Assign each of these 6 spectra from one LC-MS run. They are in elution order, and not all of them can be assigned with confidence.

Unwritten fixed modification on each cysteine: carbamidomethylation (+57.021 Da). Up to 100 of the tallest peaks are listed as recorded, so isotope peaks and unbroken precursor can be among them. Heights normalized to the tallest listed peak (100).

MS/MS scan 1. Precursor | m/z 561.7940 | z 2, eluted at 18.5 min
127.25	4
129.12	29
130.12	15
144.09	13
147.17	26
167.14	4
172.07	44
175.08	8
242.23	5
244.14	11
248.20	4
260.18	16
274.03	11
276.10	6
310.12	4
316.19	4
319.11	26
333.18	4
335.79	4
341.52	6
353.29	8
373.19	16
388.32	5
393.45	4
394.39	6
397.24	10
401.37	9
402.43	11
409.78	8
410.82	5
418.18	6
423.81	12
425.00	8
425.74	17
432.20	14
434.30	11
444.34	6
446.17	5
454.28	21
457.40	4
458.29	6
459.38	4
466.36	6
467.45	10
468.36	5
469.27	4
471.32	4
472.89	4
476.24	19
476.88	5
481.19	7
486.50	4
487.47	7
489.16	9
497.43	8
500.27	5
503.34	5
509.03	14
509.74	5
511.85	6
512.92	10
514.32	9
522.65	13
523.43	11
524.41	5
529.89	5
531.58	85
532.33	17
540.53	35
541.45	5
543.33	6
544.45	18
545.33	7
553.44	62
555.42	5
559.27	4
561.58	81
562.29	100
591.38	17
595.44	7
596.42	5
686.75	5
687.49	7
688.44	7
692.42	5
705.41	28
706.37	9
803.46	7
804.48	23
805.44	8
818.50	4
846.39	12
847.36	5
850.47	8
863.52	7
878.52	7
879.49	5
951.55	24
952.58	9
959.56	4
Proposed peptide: (carb)-QFVNHGHIK
Confidence: probable, 90%
Formula: C50H75N17O13 | Theoretical neutral mass: 1121.5730 Da | Share of listed intensity explained: 29% | Source protein: Small ribosomal subunit protein uS4 (rpsD, A9W966) | Location: 114-122 | Residues the ladder does not order: none
Annotated peaks: 147.17 y1 | 260.18 y2 | 397.24 y3 | 454.28 y4 | 591.38 y5 | 705.41 y6 | 353.29 y6++ | 804.48 y7 | 951.55 y8 | 172.07 b1 | 319.11 b2 | 418.18 b3 | 863.52 b7 | 129.12 y1-H2O | 242.23 y2-H2O | 688.44 y6-NH3 | 514.32 b4-H2O | 846.39 b7-NH3 | 959.56 b8-NH3 | 144.09 a1 | 706.37 y6 iso1 | 805.44 y7 iso1 | 847.36 b7-NH3 iso1 | 952.58 y8 iso1

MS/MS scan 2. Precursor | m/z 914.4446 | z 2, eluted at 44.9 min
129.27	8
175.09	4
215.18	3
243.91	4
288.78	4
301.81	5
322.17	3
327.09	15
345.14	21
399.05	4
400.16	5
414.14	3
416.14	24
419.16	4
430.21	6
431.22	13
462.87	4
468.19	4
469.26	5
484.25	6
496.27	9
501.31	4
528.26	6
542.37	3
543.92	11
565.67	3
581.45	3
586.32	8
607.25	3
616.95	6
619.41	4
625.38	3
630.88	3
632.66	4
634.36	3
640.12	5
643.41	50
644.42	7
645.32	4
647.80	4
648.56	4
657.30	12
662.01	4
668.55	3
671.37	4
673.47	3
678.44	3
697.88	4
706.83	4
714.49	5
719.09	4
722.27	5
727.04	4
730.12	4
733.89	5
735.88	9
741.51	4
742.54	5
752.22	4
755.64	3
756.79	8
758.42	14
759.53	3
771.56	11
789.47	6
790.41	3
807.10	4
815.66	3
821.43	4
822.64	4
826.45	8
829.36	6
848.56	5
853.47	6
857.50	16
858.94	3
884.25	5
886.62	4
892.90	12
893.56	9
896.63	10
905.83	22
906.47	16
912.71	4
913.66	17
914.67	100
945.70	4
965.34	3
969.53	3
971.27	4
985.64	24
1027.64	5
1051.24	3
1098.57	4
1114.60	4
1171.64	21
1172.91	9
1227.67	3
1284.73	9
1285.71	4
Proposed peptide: (carb)-ATEAQLGEGAVDPDQKR
Confidence: probable, 90%
Formula: C74H122N24O30 | Theoretical neutral mass: 1826.8759 Da | Share of listed intensity explained: 38% | Residues the ladder does not order: A1-T2, G9-A10, P13-D14, Q15-K16
Annotated peaks: 175.09 y1 | 431.22 y3 | 643.41 y5 | 758.42 y6 | 857.50 y7 | 985.64 y9 | 1114.60 y10 | 1171.64 y11 | 586.32 y11++ | 1284.73 y12 | 706.83 y13++ | 742.54 y14++ | 807.10 y15++ | 345.14 b3 | 416.14 b4 | 657.30 b6 | 714.49 b7 | 625.38 y5-H2O | 327.09 b3-H2O | 826.45 b8-NH3 | 905.83 precursor-H2O++ | 644.42 y5 iso1 | 759.53 y6 iso1 | 1285.71 y12 iso1

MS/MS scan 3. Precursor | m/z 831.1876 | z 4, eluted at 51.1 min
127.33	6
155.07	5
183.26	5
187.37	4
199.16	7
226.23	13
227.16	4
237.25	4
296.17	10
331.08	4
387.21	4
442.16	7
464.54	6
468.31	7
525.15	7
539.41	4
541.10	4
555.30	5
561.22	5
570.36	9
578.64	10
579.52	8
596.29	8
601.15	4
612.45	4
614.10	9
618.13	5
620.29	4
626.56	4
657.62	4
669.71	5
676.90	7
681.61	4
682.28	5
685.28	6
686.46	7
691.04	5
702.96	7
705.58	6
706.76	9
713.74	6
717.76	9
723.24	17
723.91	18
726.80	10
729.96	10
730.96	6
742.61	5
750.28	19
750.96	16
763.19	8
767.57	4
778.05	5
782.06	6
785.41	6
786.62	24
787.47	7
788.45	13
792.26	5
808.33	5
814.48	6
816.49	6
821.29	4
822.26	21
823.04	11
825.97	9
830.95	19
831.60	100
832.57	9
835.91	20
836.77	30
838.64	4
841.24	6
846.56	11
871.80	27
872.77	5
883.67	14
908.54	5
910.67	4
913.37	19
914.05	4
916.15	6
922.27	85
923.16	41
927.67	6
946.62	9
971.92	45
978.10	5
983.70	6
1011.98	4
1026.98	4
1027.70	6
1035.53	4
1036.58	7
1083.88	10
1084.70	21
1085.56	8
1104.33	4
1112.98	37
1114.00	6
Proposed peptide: LTVQTAQGQK(carb)GPQVTAVNSVDTSTAEAAPPRR
Confidence: possible, 60%
Not ruled out: (carb)-LTVQTAQGQKGPQVTAVNSVDTSTAEAAPPRR [unlikely, 20%]
Positional isomers that this scan does not fully resolve.
Annotated peaks (top candidate): 331.08 y2 | 596.29 y5 | 786.62 y15++ | 835.91 y16++ | 871.80 y17++ | 922.27 y18++ | 971.92 y19++ | 1035.53 y20++ | 723.24 y21+++ | 1112.98 y22++ | 1036.58 y30+++ | 442.16 b4 | 296.17 b3-H2O | 578.64 b11++ or y11++ | 1083.88 b21++ or y21++

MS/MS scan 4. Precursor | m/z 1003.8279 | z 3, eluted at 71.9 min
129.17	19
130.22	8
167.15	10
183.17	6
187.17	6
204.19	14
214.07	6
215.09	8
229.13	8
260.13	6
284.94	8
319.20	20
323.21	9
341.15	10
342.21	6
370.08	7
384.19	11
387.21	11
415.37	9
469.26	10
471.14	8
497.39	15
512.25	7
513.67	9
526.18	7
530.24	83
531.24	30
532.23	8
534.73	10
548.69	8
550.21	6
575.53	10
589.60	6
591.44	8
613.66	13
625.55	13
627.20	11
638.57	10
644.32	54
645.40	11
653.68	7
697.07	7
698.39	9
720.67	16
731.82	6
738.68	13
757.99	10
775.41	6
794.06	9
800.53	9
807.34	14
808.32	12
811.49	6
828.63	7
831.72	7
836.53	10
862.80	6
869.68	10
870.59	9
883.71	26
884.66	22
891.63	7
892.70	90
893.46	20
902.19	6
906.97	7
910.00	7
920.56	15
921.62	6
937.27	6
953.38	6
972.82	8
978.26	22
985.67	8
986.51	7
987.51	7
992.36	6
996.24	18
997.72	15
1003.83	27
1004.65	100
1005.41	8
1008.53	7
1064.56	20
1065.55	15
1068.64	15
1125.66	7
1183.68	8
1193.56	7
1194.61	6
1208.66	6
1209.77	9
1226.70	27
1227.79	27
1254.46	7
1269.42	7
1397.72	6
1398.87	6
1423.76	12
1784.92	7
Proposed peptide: KLVGVQIMQAGTPSSN(deam)GFEGSLYNPNDGK
Confidence: probable, 90%
Formula: C130H205N35O45S | Theoretical neutral mass: 3008.4550 Da | Share of listed intensity explained: 43% | Source protein: DUF2147 domain-containing protein (KEC54_13420, A0AAX3WLX7) | Location: 85-113 | Residues the ladder does not order: K1-V3, G4-V5, I7-M8, P13-S14, S15-N16, G17-F18, G20-S21, P25-N26, G28-K29
Annotated peaks: 204.19 y2 | 319.20 y3 | 530.24 y5 | 644.32 y6 | 807.34 y7 | 920.56 y8 | 1064.56 y10 | 1193.56 y11 | 1397.72 y13 | 800.53 y15++ | 892.70 y17++ | 341.15 b3 | 497.39 b5 | 625.55 b6 | 869.68 b8 | 997.72 b9 | 1068.64 b10 | 1125.66 b11 | 1226.70 b12 | 1183.68 b23++ | 129.17 y1-H2O | 187.17 y2-NH3 | 512.25 y5-H2O | 1208.66 b12-H2O | 1209.77 b12-NH3 | 697.07 b14-H2O++ | 531.24 y5 iso1 | 645.40 y6 iso1 | 921.62 y8 iso1 | 1065.55 y10 iso1 | 1194.61 y11 iso1 | 1398.87 y13 iso1

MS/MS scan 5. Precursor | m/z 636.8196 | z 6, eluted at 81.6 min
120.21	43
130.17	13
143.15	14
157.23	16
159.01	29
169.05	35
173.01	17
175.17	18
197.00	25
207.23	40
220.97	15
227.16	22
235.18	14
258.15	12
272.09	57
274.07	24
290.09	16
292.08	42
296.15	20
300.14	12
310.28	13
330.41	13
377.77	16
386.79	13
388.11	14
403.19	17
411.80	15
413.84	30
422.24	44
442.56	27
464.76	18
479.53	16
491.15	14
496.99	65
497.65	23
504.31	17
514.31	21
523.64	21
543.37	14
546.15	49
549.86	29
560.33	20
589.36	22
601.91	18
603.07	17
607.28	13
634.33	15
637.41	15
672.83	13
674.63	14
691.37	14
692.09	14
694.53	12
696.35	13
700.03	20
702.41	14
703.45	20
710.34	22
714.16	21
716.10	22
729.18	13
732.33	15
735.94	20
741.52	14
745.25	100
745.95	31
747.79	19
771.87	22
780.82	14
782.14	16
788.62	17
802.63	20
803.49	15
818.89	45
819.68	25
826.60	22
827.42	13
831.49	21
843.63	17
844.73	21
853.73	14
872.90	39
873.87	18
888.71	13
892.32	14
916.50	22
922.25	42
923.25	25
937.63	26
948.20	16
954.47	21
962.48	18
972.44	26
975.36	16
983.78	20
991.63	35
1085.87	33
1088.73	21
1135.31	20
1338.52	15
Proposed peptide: DGHLHPDAIAAVMAADHGDAFGVLGPHQVAPGTWEVR selected as M+1
Confidence: probable, 90%
Formula: C169H252N50O50S | Theoretical neutral mass: 3813.8434 Da | Share of listed intensity explained: 22% | Source protein: 1,4-alpha-glucan branching enzyme GlgB (glgB, A0A1S1PA53) | Location: 56-92 | Residues the ladder does not order: D1-G2, L4-H5, P6-D7, I9-A10, V12-A15, D16-A20, F21-V23, L24-T33
Annotated peaks: 175.17 y1 | 274.07 y2 | 403.19 y3 | 589.36 y4 | 173.01 b2 | 310.28 b3 | 560.33 b5 | 386.79 b7++ | 422.24 b8++ | 514.31 b10++ | 549.86 b11++ | 735.94 b15++ | 983.78 b20++ | 1135.31 b23++ | 292.08 b3-H2O | 991.63 y29+++ or b30+++ | 1085.87 b22++ or y32+++ | 120.21 F immonium | 159.01 W immonium

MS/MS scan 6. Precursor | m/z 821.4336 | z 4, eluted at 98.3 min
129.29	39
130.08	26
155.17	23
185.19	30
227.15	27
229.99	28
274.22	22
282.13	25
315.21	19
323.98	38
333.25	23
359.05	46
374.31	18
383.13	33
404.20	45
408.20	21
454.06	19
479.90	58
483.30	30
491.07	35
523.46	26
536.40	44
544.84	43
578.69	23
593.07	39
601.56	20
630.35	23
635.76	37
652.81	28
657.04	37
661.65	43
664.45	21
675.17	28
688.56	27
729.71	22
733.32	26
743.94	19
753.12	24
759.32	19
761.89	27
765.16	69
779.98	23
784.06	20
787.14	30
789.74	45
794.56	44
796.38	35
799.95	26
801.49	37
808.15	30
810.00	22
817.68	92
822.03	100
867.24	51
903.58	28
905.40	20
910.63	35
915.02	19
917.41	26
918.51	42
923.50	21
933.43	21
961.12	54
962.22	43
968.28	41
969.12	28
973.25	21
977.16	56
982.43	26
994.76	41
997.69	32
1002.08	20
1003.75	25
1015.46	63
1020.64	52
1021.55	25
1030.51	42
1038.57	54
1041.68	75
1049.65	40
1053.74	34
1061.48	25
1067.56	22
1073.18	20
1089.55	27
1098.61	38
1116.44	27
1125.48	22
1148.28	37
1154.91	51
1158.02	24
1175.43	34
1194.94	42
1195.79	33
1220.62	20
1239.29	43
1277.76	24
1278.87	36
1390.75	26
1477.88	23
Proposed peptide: unassigned

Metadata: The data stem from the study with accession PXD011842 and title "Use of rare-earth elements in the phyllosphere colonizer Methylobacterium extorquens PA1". Taxon: Methylorubrum extorquens PA1. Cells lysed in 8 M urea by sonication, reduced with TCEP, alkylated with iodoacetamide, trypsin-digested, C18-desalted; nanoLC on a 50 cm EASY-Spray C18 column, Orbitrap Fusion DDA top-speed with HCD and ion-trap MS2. Sample details: strain: PA1; material: bacterial cells. Digestion of the proteins employed trypsin. MS2 spectra: HCD, acquired on Orbitrap Fusion. Low-resolution MS/MS; allow 0.5 m/z on fragment masses.